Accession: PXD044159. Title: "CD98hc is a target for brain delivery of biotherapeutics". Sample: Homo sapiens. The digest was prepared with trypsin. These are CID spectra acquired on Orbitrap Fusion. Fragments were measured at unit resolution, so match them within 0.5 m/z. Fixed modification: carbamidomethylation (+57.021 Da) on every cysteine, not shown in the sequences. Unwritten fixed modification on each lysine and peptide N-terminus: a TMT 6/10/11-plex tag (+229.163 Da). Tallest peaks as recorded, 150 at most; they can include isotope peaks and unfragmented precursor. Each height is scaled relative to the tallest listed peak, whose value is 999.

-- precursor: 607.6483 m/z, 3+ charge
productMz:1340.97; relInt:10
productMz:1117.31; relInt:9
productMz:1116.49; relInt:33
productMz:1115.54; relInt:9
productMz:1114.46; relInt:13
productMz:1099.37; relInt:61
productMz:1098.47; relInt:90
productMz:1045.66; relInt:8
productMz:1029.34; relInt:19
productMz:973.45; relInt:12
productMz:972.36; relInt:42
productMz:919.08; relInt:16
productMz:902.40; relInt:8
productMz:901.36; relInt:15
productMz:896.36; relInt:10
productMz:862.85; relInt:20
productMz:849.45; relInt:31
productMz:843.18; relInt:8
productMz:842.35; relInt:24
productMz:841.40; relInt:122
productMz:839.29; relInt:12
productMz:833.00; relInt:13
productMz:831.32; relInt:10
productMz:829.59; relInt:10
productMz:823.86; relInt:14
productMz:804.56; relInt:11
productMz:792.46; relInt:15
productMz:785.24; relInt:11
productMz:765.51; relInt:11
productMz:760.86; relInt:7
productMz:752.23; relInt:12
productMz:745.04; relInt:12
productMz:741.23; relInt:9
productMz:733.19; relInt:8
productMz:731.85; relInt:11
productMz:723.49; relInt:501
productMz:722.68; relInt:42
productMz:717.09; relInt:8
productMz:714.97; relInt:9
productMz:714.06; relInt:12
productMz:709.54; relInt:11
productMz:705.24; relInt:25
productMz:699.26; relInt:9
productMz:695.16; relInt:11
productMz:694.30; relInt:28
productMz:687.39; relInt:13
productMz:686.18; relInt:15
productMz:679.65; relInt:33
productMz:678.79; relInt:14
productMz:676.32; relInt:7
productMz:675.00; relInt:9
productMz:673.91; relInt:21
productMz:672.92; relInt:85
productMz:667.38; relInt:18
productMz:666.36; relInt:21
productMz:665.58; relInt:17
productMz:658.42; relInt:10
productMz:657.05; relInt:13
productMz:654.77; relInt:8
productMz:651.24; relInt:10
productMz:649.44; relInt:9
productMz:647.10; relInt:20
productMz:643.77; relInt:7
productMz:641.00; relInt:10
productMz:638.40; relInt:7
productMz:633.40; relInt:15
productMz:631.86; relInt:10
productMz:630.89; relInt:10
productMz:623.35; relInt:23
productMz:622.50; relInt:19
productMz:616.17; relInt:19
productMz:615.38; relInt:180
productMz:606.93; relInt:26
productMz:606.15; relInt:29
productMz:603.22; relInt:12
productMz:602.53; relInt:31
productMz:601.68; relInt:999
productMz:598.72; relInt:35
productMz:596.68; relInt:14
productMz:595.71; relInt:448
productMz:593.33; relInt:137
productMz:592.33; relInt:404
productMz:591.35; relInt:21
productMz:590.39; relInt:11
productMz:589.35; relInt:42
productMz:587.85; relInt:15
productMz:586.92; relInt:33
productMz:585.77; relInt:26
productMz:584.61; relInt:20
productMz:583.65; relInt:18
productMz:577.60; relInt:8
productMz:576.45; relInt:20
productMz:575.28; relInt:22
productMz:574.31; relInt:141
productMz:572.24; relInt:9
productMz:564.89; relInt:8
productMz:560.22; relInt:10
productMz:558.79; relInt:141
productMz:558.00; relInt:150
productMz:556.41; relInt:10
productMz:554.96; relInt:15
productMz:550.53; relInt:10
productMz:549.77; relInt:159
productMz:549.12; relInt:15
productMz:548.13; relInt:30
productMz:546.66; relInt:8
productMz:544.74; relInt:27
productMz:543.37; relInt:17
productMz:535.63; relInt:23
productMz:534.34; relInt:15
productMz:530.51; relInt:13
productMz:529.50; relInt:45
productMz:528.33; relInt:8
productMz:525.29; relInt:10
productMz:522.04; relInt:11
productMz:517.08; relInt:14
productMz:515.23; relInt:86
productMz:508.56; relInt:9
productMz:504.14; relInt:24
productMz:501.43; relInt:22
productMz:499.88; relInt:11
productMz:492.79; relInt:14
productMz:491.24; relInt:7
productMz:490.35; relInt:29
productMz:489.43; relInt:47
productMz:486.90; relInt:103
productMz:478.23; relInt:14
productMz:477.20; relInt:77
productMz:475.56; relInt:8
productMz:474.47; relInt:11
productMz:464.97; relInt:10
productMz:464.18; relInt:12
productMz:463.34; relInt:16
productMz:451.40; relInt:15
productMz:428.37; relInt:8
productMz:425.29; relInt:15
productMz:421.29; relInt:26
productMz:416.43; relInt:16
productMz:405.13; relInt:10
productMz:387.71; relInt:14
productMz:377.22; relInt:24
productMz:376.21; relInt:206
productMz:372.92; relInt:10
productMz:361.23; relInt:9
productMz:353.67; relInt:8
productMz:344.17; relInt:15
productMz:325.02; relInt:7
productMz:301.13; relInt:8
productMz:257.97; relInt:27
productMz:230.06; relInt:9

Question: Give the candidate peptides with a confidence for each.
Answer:
1. DMFAFMGSLDTK (firm, 99%)

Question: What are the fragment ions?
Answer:
ion	m/z
y1+	376.21
y2+	477.20
y3+	592.33
y6+	849.45
b3+	623.35
b4+	694.30
b5+	841.40
b6+	972.36
b6++	486.90
b7++	515.23
b8+	1116.49
b9++	615.38
b10++	672.92
b11++	723.49
y3-H2O+	574.31
b8-H2O+	1098.47
b8-H2O++	549.77
a4+	666.36
precursor-H2O+++	601.68
y1+ 13C	377.22
y2+ 13C	478.23
y3+ 13C	593.33
b4+ 13C	695.16
b5+ 13C	842.35
b6+ 13C	973.45
b8-H2O+ 13C	1099.37
b8+ 13C	1117.31

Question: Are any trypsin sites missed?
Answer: None.

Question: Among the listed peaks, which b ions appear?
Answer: b3, b4, b5, b6, b7, b8, b9, b10 and b11.

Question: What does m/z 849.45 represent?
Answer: You are looking at y6+ at m/z 849.45, which corresponds to the last 6 residues (GSLDTK), charge 1+.